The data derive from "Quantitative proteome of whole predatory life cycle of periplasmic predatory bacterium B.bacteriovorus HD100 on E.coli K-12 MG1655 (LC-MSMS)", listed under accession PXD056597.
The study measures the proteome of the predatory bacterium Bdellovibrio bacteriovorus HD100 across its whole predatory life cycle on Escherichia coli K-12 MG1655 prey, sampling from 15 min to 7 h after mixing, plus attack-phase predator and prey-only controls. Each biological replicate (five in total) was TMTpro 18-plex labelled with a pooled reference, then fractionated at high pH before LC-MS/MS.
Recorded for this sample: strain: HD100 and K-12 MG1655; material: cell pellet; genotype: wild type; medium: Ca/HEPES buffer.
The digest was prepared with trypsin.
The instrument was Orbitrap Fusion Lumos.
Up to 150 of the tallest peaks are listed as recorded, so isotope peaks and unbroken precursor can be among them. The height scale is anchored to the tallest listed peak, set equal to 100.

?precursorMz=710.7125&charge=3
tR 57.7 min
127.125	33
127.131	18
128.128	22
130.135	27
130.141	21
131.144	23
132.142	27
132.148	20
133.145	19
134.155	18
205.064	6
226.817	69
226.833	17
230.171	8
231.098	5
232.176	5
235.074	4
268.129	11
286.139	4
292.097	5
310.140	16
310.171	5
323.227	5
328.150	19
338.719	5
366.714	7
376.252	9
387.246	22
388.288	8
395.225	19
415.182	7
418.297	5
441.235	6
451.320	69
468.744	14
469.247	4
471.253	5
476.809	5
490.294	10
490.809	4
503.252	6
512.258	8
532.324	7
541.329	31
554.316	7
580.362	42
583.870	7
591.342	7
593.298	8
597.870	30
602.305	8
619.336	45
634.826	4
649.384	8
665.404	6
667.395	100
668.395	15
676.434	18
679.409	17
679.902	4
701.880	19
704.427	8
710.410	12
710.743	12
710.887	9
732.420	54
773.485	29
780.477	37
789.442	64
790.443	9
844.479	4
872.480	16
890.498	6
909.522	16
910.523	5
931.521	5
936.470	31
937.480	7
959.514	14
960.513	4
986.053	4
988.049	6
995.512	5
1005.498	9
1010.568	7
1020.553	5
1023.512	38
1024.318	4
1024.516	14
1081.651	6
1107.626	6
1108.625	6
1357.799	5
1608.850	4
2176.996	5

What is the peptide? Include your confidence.
[+304.2071]-ANELGM[+15.9949]SPTELSEK[+304.2071]
Est. probability: 99%
Next best: none close

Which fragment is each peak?
127.125 (reporter ion) | 127.131 (reporter ion) | 128.128 (reporter ion) | 130.135 (reporter ion) | 130.141 (reporter ion) | 131.144 (reporter ion) | 132.142 (reporter ion) | 132.148 (reporter ion) | 133.145 (reporter ion) | 134.155 (reporter ion) | 205.064 (internal GM[+15.9949]) | 231.098 (internal TE) | 235.074 (internal M[+15.9949]S) | 268.129 (internal SPT-H2O) | 286.139 (internal SPT) | 292.097 (internal GM[+15.9949]S) | 310.140 (internal PTE-H2O) | 328.150 (internal PTE) | 376.252 (b1) | 415.182 (internal SPTE) | 441.235 (internal PTEL) | 451.320 (y1) | 490.294 (b2) | 554.316 (y7^2+) | 580.362 (y2) | 591.342 (a3) | 602.305 (b3-NH3) | 619.336 (b3) | 649.384 (y3-H2O) | 667.395 (y3) | 668.395 (y3 M+1) | 704.427 (a4) | 732.420 (b4) | 780.477 (y4) | 789.442 (b5) | 790.443 (b5 M+1) | 872.480 (b6-CH4SO) | 909.522 (y5) | 910.523 (y5 M+1) | 936.470 (b6) | 937.480 (b6 M+1) | 959.514 (b7-CH4SO) | 960.513 (b7-CH4SO M+1) | 995.512 (a7) | 1005.498 (b7-H2O) | 1010.568 (y6) | 1023.512 (b7) | 1024.516 (b7 M+1) | 1107.626 (y7) | 1108.625 (y7 M+1)

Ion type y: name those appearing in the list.
y1, y2, y3, y4, y5, y6 and y7.

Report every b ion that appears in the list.
b1, b2, b3, b4, b5, b6 and b7.

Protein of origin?
Cysteine--tRNA ligase (cysS, Q6MKR7), residues 78 to 91.